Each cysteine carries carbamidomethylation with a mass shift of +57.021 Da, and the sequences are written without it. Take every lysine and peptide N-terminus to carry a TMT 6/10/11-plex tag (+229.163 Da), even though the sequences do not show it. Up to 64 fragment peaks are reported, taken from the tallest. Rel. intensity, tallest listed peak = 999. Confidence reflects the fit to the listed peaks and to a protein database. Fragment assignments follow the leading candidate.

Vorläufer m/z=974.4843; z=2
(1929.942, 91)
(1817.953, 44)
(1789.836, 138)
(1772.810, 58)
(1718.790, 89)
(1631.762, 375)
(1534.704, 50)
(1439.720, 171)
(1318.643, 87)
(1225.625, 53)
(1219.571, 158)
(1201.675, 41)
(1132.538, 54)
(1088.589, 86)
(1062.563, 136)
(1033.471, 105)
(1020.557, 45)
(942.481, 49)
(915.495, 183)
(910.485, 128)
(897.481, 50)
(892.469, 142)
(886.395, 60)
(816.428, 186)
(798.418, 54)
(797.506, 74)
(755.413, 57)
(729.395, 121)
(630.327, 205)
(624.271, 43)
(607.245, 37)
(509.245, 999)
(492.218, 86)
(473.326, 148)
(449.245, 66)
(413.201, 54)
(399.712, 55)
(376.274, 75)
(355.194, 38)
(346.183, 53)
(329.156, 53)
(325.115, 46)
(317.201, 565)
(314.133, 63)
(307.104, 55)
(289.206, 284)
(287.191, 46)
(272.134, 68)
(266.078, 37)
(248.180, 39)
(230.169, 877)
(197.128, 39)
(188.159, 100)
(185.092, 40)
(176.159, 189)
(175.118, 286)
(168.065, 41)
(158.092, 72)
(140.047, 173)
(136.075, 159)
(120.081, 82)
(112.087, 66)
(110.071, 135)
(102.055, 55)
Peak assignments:
- y1 +R, 175.118
- y3 +GN, 346.183
- y4 +Y, 509.245
- y5 +D, 624.271
- y7 +YV, 886.395
- y8 +F, 1033.471
- y9 +V, 1132.538
- y10 +S, 1219.571
- y11 +V, 1318.643
- y13 +SE, 1534.704
- y14 +P, 1631.762
- b1 +S, 317.201
- b4 +PSE, 630.327
- b5 +V, 729.395
- b6 +S, 816.428
- b7 +V, 915.495
- b8 +F, 1062.563
- b9 +Y, 1225.625
- b11 +VD, 1439.720
- y1-NH3, 158.092
- y2-NH3, 272.134
- y3-NH3, 329.156
- y4-NH3, 492.218
- y5-NH3, 607.245
- b6-H2O, 798.418
- b7-H2O, 897.481
- a1, 289.206
- internal-PS, 185.092
- internal-PSE, 314.133
- internal-PSEV, 413.201
- E immonium, 102.055
- R-NH3 immonium, 112.087
- F immonium, 120.081
- Y immonium, 136.075
- whole tag, 230.169
Peptide candidates: {"SPSEVSVFYVDYGNR": 0.99}
PTMs: only the fixed ones
Theoretical neutral mass: 1946.9577 Da
Matched intensity: 72%
Backbone bonds with an ion: 12 of 14
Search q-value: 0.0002
Source protein: Staphylococcal nuclease domain-containing protein 1 (NEMVEDRAFT_v1g183195, A7RXU0)
Protein positions: 745-759
Taxon: Nematostella vectensis
Precursor neutral mass: 1946.954 Da

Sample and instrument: This sample is of Nematostella vectensis origin. Sample details: material: decellularized mesoglea (extracellular matrix). Proteins were subjected to digestion with trypsin. Source instrument: Q Exactive.